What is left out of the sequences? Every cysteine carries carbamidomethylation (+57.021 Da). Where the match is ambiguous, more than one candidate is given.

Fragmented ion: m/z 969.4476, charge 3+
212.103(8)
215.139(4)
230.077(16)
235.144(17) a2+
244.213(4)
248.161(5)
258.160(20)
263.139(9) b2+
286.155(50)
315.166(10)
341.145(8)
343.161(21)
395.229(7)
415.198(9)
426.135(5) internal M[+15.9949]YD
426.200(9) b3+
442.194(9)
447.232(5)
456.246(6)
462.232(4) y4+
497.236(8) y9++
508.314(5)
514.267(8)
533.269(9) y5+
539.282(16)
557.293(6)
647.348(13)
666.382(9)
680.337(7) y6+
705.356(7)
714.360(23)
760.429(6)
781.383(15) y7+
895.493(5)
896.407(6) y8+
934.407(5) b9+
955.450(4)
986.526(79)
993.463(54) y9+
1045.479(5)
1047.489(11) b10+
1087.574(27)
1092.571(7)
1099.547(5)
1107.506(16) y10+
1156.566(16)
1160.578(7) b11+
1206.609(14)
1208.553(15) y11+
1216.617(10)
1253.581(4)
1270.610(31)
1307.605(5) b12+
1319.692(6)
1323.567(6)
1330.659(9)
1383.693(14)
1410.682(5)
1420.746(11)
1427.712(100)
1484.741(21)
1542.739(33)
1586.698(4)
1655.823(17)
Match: VYYN[+0.9840]GAHGAIIM[+15.9949]YDLTNPDTFAATDR
Match probability: 90%
Mods: deamidation on N4 and oxidation on M12; Molecular formula: C129H188N32O43S; Monoisotopic mass: 2905.3229 Da; Cleavages seen: 14 of 25; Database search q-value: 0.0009; Taxon: Entamoeba histolytica; Measured neutral mass: 2905.321 Da; Order not shown by the fragments: V1-Y2, N4-A9, Y13-L15, A23-R26

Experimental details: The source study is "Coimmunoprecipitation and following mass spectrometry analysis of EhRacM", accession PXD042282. organism=Entamoeba histolytica HM-1:IMSS. Experimental condition: strain: HM-1:IMSS; material: trophozoites; genotype: HA-EhRacM overexpression; treatment: DSP crosslinking; medium: BIS medium; extract: anti-HA co-immunoprecipitation eluate. Protease: trypsin. Acquisition instrument: Orbitrap Fusion Lumos.